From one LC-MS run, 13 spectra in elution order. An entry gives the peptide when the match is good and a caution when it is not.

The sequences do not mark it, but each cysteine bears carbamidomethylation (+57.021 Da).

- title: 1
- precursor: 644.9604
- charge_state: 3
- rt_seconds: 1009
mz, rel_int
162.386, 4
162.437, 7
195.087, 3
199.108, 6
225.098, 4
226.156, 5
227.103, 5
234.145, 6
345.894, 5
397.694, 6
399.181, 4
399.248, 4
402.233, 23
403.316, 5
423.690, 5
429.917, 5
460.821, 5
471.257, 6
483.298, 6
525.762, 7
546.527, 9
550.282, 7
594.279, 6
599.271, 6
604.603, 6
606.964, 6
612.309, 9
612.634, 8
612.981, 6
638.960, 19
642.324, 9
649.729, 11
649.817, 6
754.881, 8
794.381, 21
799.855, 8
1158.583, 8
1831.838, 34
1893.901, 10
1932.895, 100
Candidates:
  TPETSGHSSPGTPKS(+79.97)PASK | 90%
Modifications: phosphorylation on S15
Precursor error: -1.7 ppm
Explained intensity: 31%
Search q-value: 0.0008
From protein: Microtubule-associated protein (LOC113111979, A0A6P6QLF4)
Precursor neutral mass: 1931.859 Da
Residues the ladder does not order: E3-T12, P13-S15, P16-A17, S18-K19
Matched peaks: y2 234.145, y4 402.233, y7 794.381, y7(2+) 397.694, y18 1831.838, b2 199.108, y5-H3PO4 471.257, p-H3PO4(3+) 612.309, p-H2O(3+) 638.960

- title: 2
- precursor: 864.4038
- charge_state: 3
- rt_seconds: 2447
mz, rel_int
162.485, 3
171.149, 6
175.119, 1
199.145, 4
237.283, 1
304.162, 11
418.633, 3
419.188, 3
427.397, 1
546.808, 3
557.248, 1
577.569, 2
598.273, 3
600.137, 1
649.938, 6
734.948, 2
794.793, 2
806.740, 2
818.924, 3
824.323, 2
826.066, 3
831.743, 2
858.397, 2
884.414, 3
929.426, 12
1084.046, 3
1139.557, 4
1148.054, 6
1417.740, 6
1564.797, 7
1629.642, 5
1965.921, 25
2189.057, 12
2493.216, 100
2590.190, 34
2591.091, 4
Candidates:
  VVESLAQAEKDKHEAAALS(+79.97)DDER | 90%
Modifications: phosphorylation on S19
Precursor error: -0.6 ppm
Explained intensity: 31%
From protein: Ankyrin-2b isoform X1 (ank2b, A0A6P6PQP8)
Precursor neutral mass: 2590.190 Da
Residues the ladder does not order: E3-E14, A15-D20
Matched peaks: y1 175.119, y2 304.162, y3 419.188, b2 199.145, b14 1564.797, y9-H3PO4 929.426, y11-H3PO4(2+) 598.273, y18-H3PO4 1965.921, y21-H3PO4(2+) 1148.054, b13-H2O 1417.740, a2 171.149, p-H3PO4(3+) 831.743, p-H2O(3+) 858.397

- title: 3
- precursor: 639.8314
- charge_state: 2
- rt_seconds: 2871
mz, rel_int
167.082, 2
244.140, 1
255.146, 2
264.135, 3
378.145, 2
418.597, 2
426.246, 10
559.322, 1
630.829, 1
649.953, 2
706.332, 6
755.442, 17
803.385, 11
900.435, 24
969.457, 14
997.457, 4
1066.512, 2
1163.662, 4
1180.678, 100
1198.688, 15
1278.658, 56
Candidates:
  SRLS(+79.97)PVSSLPR | 90%
Modifications: phosphorylation on S4
Precursor error: -0.8 ppm
Explained intensity: 32%
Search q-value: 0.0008
From protein: RNA-binding protein 4.1 isoform X1 (rbm4.1, A0A6P6KJ68)
Precursor neutral mass: 1277.648 Da
Residues the ladder does not order: S1-R2, L3-S4, P5-V6, S7-R11
Matched peaks: y5 559.322, y7 755.442, b2 244.140, y2-NH3 255.146, b4-H3PO4 426.246, p-H2O(2+) 630.829, p 1278.658

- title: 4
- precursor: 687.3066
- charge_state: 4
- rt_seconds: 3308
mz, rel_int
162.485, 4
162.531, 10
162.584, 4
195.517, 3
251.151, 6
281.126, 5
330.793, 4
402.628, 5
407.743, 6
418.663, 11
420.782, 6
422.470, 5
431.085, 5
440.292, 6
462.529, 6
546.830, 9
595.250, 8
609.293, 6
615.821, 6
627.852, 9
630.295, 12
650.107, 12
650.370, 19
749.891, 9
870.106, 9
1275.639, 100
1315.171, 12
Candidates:
  LHNDDLDES(+79.97)EDEMEDKPIPIRR | 60%
Precursor neutral mass: 2745.197 Da
Matched peaks: y10(2+) 627.852, y12(2+) 749.891, b2 251.151, b5 595.250

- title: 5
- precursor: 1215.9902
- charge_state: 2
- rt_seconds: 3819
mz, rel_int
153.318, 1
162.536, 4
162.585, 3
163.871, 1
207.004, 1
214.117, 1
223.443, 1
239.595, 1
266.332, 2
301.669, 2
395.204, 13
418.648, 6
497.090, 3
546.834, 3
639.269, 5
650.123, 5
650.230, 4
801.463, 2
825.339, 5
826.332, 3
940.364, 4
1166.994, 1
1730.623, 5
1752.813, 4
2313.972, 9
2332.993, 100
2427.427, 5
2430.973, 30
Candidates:
  KVVNYSQFNES(+79.97)DDADEDYGR | 35%
  KVVNYS(+79.97)QFNESDDADEDYGR | 15%
  KVVNY(+79.97)SQFNESDDADEDYGR | 10%
Precursor neutral mass: 2429.966 Da
Matched peaks, taking the likeliest candidate: y3 395.204, y5 639.269, y7 825.339, y8 940.364, p-H3PO4(2+) 1166.994, p 2430.973

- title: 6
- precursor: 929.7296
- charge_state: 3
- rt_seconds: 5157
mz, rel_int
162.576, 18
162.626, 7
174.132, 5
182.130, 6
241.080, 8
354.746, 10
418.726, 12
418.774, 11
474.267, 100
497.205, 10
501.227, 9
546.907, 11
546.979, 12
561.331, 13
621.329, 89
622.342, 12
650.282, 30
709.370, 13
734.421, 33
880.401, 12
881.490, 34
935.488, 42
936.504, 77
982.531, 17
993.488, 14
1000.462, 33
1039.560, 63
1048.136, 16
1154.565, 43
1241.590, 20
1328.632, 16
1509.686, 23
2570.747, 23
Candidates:
  QGS(+79.97)KDSTDGSTNSNSSDGTFIFPTTR | 20%
  QGSKDS(+79.97)TDGSTNSNSSDGTFIFPTTR | 15%
  QGSKDSTDGS(+79.97)TNSNSSDGTFIFPTTR | 15%
  QGSKDSTDGSTNS(+79.97)NSSDGTFIFPTTR | 15%
Precursor neutral mass: 2786.167 Da
Matched peaks, taking the likeliest candidate: y4 474.267, y5 621.329, y6 734.421, y7 881.490, y8 982.531, y9 1039.560, y10 1154.565, y12 1328.632

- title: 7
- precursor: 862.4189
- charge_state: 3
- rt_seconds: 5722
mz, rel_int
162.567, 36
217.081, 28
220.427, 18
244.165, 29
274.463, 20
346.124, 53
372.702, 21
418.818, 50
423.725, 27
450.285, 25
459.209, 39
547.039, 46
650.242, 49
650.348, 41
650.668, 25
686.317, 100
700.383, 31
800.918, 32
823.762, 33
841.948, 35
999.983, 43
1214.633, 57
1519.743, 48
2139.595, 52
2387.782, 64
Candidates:
  SEELKLGLETNPFTDSKS(+79.97)PTSPK | 40%
  SEELKLGLETNPFTDSKSPTS(+79.97)PK | 25%
  SEELKLGLETNPFTDS(+79.97)KSPTSPK | 15%
  SEELKLGLETNPFT(+79.97)DSKSPTSPK | 5%
From protein: Microtubule-associated protein 1B-like (LOC113049537, A0A6P6K7B5)
Precursor neutral mass: 2584.235 Da
Matched peaks, taking the likeliest candidate: y2 244.165, y12(2+) 686.317, y18(2+) 999.983, b2 217.081, b3 346.124, b4 459.209, b6 700.383, b11 1214.633

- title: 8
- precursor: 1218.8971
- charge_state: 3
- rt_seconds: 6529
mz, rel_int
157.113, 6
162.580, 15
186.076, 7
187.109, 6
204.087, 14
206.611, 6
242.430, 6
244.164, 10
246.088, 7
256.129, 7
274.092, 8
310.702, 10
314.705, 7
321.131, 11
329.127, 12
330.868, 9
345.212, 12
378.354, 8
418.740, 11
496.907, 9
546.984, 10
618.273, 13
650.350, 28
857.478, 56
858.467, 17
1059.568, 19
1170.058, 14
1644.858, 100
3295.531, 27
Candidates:
  NMTVEQLWTGSPTS(+79.97)PTAEPSATSAATTPADTKPTK | 25%
  NMTVEQLWTGS(+79.97)PTSPTAEPSATSAATTPADTKPTK | 20%
Precursor neutral mass: 3653.669 Da
Matched peaks, taking the likeliest candidate: y3 345.212, y8 857.478, y10 1059.568, y17 1644.858, b2 246.088, b3-H2O 329.127, internal PSA 256.129

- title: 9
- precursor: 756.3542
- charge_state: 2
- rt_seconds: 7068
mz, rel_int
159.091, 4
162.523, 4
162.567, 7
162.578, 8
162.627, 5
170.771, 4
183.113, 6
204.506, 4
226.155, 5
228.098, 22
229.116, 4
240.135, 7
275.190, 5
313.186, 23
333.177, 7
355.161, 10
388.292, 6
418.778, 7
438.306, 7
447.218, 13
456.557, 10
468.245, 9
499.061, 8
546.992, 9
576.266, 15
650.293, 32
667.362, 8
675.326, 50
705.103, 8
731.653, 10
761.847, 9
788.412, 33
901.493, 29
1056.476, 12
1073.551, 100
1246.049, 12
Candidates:
  S(+79.97)ASLGDLLVENADK | 60%
  SAS(+79.97)LGDLLVENADK | 40%
From protein: Pleckstrin homology domain-containing family O member 2-like (LOC113051965, A0A6P6KLH5)
Precursor neutral mass: 1510.694 Da
Matched peaks, taking the likeliest candidate: y3 333.177, y4 447.218, y5 576.266, y6 675.326, y7 788.412, y8 901.493, y10 1073.551, b3-H3PO4 228.098, internal DL 229.116

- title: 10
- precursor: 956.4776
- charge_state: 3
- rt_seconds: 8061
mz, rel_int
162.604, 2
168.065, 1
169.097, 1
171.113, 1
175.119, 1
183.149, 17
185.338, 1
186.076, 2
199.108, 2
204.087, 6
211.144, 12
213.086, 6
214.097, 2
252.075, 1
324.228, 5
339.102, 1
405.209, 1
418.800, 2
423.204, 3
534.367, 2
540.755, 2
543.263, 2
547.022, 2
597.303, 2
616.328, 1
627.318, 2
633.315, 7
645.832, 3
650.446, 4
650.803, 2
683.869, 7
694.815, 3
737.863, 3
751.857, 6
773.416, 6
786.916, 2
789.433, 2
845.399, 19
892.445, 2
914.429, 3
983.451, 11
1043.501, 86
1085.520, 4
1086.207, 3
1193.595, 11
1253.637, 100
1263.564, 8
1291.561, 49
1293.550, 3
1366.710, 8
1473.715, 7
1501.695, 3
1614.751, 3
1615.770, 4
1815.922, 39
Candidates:
  LAQDNRTDS(+79.97)PLPILPLPTPDVETER | 98%
Modifications: phosphorylation on S9
Precursor error: -0.1 ppm
Explained intensity: 79%
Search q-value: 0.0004
From protein: Septin (septin5a, A0A6P6PVG4)
Precursor neutral mass: 2866.411 Da
Residues the ladder does not order: L1-R6, T7-D8, S9-L11, P15-L16, P17-T18, P19-D20, V21-E22, T23-E24
Matched peaks: y1 175.119, y3 405.209, y5 633.315, y7 845.399, y7(2+) 423.204, y9 1043.501, y11 1253.637, y11(2+) 627.318, y12 1366.710, y12(2+) 683.869, y19(2+) 1085.520, b8 914.429, b11 1291.561, b12(2+) 694.815, b13 1501.695, b9-H3PO4 983.451, b10-H3PO4(2+) 540.755, b11-H3PO4 1193.595, b11-H3PO4(2+) 597.303, b12-H3PO4(2+) 645.832, a11 1263.564, a13 1473.715, internal PT-CO 171.113, internal PL-CO 183.149, internal PT 199.108, internal PL 211.144, internal PD 213.086, internal LPI 324.228, internal PLPIL 534.367

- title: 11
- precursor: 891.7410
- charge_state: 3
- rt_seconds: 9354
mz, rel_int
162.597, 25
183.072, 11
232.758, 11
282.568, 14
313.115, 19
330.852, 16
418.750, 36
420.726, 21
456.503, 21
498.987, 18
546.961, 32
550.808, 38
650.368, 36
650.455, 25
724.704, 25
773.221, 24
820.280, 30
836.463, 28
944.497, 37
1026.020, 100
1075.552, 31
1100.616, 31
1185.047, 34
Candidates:
  DPS(+79.97)QDYTDSTGVNLHEFLVNTLK | 55%
Precursor neutral mass: 2672.201 Da
Matched peaks: y9 1100.616, y9(2+) 550.808, y15(2+) 836.463, y17(2+) 944.497, y18(2+) 1026.020

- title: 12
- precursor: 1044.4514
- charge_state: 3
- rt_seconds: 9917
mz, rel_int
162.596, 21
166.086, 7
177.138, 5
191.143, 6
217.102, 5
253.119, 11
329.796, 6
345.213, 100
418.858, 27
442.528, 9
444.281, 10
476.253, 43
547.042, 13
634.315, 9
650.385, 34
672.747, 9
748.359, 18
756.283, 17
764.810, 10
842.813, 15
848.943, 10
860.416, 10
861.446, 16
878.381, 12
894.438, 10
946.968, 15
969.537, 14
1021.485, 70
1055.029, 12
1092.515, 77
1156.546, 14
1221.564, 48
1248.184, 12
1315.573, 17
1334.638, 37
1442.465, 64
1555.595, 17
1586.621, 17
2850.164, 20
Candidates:
  KDILDDS(+79.97)DDDDDIEILEACINSAMPTK | 90%
Modifications: phosphorylation on S7
Precursor error: +2.4 ppm
Explained intensity: 63%
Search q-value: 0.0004
Precursor neutral mass: 3130.332 Da
Residues the ladder does not order: K1-D12, S22-A23, P25-K27
Matched peaks: y3 345.213, y4 476.253, y6 634.315, y7 748.359, y8 861.446, y9 1021.485, y10 1092.515, y11 1221.564, y12 1334.638, b12 1442.465, b13 1555.595, b14(2+) 842.813, y16-NH3(2+) 894.438, b12-H3PO4(2+) 672.747, b14-H3PO4 1586.621

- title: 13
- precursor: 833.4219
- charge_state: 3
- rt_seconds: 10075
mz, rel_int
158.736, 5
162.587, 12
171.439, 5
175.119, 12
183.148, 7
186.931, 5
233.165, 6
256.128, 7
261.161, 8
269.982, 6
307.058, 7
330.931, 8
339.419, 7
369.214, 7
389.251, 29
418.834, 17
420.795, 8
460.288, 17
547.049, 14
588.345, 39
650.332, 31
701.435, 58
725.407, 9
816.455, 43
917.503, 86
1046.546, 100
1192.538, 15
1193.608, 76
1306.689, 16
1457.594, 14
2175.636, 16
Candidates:
  SAPLLS(+79.97)SSQIQLFETDLQATIR | 40%
  SAPLLSS(+79.97)SQIQLFETDLQATIR | 30%
  SAPLLSSS(+79.97)QIQLFETDLQATIR | 30%
From protein: Dystrophin isoform X1 (utrn, A0A6P6J6C3)
Precursor neutral mass: 2497.244 Da
Matched peaks, taking the likeliest candidate: y1 175.119, y3 389.251, y4 460.288, y5 588.345, y6 701.435, y7 816.455, y8 917.503, y9 1046.546, y10 1193.608, y11 1306.689, b3 256.128, b4 369.214, internal LF-CO 233.165, internal LF 261.161

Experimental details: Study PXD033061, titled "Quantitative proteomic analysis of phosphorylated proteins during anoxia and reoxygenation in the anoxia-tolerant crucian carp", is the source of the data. The sample was prepared from Carassius carassius. Experimental condition: material: brain; extract: phosphopeptides (TiO2 enrichment). For digestion, trypsin was used. Data were collected on Q Exactive.